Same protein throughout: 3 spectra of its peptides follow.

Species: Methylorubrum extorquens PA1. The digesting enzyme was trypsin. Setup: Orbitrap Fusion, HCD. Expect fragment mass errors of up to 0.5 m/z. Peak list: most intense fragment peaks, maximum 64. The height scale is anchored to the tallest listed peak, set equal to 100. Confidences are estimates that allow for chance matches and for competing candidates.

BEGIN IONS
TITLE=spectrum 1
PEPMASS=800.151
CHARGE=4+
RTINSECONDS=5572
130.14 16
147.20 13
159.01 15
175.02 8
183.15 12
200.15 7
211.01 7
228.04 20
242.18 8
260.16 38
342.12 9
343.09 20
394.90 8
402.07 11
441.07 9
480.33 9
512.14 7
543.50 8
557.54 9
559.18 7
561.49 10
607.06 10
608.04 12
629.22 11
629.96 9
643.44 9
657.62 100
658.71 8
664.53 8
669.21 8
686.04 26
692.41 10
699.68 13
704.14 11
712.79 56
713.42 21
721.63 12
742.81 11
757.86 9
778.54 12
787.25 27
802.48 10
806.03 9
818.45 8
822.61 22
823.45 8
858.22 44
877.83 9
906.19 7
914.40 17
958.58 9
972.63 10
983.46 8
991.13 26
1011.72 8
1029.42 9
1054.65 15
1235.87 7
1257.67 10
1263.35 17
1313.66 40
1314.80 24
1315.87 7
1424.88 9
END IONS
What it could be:
  LNDAGVWHYWQIAAMQPEDVAKLDADLK (confident, 99%)
Peak labels: 147.20 -> y(1); 260.16 -> y(2); 802.48 -> y(7); 972.63 -> y(9); 1313.66 -> y(12); 657.62 -> y(12)^2; 721.63 -> y(13)^2; 787.25 -> y(14)^2; 822.61 -> y(15)^2; 858.22 -> y(16)^2; 914.40 -> y(17)^2; 228.04 -> b(2); 343.09 -> b(3); 686.04 -> b(11)^2; 242.18 -> y(2)-18; 211.01 -> b(2)-17; 200.15 -> a(2); 159.01 -> W immonium

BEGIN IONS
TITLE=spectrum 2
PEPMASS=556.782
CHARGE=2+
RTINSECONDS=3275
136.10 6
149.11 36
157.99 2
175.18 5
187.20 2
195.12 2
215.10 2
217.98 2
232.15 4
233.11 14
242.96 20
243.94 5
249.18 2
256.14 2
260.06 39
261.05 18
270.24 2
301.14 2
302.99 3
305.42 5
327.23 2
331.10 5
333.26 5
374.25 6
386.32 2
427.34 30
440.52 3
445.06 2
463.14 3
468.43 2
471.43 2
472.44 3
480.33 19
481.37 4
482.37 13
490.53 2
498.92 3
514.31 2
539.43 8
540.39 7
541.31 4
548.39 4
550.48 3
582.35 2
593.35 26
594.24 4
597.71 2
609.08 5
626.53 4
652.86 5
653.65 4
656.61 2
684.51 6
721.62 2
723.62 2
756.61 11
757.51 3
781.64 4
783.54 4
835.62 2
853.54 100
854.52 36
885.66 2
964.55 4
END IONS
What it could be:
  MQPYIFGTR (confident, 98%)
Peak labels: 175.18 -> y(1); 333.26 -> y(3); 480.33 -> y(4); 593.35 -> y(5); 756.61 -> y(6); 853.54 -> y(7); 427.34 -> y(7)^2; 260.06 -> b(2); 964.55 -> y(8)-17; 482.37 -> y(8)-18^2; 232.15 -> a(2); 136.10 -> Y immonium; 481.37 -> y(4) 13C; 594.24 -> y(5) 13C; 757.51 -> y(6) 13C; 854.52 -> y(7) 13C

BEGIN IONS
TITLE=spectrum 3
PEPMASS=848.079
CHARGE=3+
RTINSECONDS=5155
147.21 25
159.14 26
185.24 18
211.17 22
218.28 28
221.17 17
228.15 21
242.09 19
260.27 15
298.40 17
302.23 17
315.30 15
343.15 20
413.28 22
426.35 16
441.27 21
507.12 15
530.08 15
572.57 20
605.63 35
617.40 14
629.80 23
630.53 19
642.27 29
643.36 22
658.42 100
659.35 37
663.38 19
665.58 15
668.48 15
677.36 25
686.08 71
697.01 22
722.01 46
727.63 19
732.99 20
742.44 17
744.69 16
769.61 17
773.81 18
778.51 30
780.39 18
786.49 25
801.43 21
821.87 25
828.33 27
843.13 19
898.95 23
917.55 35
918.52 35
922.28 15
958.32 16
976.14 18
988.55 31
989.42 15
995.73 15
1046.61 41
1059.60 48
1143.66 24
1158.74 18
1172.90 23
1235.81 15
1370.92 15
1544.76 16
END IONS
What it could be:
  LNDAGVWHYWQIAAMQPEDVAK (confident, 99%)
Peak labels: 147.21 -> y(1); 218.28 -> y(2); 658.42 -> y(6); 786.49 -> y(7); 917.55 -> y(8); 988.55 -> y(9); 1059.60 -> y(10); 228.15 -> b(2); 343.15 -> b(3); 686.08 -> b(11)^2; 742.44 -> b(12)^2; 211.17 -> b(2)-17; 315.30 -> a(3); 159.14 -> W immonium; 659.35 -> y(6) 13C; 989.42 -> y(9) 13C

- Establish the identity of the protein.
  Small ribosomal subunit protein uS2 (rpsB, A9W4G3).

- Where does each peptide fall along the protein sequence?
  MQPYIFGTR (28-36), LNDAGVWHYWQIAAMQPEDVAK (305-326), LNDAGVWHYWQIAAMQPEDVAKLDADLK (305-332).

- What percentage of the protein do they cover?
  37 of 355 residues, which is 10%.